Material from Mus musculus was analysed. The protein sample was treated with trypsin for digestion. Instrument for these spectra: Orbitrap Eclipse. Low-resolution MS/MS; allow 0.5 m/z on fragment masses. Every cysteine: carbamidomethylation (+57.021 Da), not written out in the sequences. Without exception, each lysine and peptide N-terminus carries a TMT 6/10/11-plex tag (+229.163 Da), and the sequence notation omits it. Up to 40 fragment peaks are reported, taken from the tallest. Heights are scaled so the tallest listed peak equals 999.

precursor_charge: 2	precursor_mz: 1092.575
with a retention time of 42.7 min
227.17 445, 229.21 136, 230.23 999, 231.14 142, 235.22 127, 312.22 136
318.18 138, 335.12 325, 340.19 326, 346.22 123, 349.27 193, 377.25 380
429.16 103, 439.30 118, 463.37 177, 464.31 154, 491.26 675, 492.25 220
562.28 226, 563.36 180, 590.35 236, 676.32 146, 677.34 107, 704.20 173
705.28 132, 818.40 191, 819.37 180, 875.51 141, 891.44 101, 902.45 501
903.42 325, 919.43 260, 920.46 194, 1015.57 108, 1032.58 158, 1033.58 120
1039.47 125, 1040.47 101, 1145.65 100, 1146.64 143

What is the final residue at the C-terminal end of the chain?
Arginine, R.

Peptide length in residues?
Length: 16 residues.

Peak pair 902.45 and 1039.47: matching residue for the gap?
The spacing of 137.02 matches histidine (H), whose residue mass is 137.06.

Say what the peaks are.
m/z 318.18: y2-NH3
m/z 335.12: y2
m/z 349.27: a1
m/z 377.25: b1
m/z 463.37: a2
m/z 491.26: b2
m/z 492.25: b2 isotope
m/z 562.28: a3
m/z 590.35: b3
m/z 676.32: y5
m/z 818.40: b5
m/z 891.44: a6
m/z 902.45: y7
m/z 903.42: y7 isotope
m/z 919.43: b6
m/z 920.46: b6 isotope
m/z 1015.57: b7-NH3
m/z 1032.58: b7
m/z 1033.58: b7 isotope
m/z 1039.47: y8
m/z 1040.47: y8 isotope
m/z 1145.65: b8

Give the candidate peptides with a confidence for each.
FNVNNTILHPEIVECR 0.99

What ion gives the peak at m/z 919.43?
The signal at m/z 919.43 corresponds to b6, namely the first 6 residues (FNVNNT), charge 1+.

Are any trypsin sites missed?
No missed sites.